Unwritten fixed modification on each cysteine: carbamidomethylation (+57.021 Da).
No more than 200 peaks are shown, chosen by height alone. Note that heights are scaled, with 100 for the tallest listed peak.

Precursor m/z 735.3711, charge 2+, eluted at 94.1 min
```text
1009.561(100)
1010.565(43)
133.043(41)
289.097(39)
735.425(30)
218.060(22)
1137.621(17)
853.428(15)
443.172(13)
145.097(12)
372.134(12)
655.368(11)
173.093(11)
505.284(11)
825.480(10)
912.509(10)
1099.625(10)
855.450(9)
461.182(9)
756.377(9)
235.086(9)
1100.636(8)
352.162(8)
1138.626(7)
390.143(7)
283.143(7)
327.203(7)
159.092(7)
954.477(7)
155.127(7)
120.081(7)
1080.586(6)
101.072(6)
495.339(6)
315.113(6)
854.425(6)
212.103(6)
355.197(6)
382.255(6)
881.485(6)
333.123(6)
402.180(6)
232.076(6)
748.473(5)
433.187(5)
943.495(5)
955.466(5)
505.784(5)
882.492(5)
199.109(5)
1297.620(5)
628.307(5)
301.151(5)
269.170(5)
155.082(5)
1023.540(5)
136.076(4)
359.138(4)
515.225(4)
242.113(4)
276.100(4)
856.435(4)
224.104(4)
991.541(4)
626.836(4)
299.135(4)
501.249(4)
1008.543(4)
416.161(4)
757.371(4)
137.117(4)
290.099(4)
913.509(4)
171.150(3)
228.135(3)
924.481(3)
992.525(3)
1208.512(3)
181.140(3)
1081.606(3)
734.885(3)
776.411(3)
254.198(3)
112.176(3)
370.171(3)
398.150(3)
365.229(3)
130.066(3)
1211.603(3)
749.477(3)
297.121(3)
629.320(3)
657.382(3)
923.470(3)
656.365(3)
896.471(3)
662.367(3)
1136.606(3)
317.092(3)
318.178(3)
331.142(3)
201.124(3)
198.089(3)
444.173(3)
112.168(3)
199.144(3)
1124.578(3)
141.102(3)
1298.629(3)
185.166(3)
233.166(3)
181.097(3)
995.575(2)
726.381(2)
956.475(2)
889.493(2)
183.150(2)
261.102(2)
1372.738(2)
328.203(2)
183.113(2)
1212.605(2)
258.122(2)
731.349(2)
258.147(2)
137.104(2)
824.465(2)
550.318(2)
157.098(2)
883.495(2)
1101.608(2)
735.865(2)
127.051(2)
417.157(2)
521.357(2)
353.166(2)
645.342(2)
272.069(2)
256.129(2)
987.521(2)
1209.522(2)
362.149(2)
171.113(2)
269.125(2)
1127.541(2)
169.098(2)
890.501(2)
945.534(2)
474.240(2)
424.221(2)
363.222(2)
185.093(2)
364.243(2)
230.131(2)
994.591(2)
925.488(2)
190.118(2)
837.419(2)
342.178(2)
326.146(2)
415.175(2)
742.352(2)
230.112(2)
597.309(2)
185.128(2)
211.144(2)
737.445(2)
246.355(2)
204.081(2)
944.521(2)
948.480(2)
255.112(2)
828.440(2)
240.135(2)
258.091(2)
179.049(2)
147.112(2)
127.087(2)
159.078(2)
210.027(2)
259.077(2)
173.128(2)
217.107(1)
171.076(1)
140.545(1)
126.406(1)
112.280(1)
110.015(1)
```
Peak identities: 101.072 is Imm-Q, 133.043 is Imm-C(cam), 137.117 is y_1-H2O, 145.097 is a_2, 155.082 is b_2-H2O, 155.127 is y_1, 173.093 is b_2, 224.104 is internal PSG-H2O, 240.135 is internal SGI-H2O, 242.113 is internal PSG, 254.198 is y_2, 256.129 is internal APS, 258.147 is internal SGI, 289.097 is internal ACG, 290.099 is internal ACG 13C, 315.113 is b_3-H2O, 331.142 is internal GIC, 333.123 is b_3, 355.197 is internal PSGI, 362.149 is a_4, 364.243 is y_3-H2O, 365.229 is y_3-NH3, 372.134 is b_4-H2O, 382.255 is y_3, 390.143 is b_4, 402.180 is internal CLQ, 433.187 is a_5, 443.172 is b_5-H2O, 444.173 is b_5-H2O 13C, 461.182 is b_5, 495.339 is y_4, 501.249 is internal CLQV, 505.284 is y_9(2+), 505.784 is y_9(2+) 13C, 655.368 is y_5, 825.480 is y_7, 912.509 is y_8, 913.509 is y_8 13C, 992.525 is y_9-NH3, 1009.561 is y_9, 1010.565 is y_9 13C, 1137.621 is y_11, 1138.626 is y_11 13C
Top hit: TACGAPSGICLQVK(+8)
Reliability: very high, 99%
Calculated mass: 1468.7258 Da
Bond coverage: 11 of 13
From protein: Integrin alpha-6 (ITGA6, P23229)
Location: 526-539

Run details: The sample material stems from Homo sapiens. Conditions of this sample: strain: SNU-5; material: cells; health: stomach cancer; fraction: fraction 7. Enzymatic digestion was performed using trypsin. Fragment spectra were generated by HCD and measured on Q Exactive.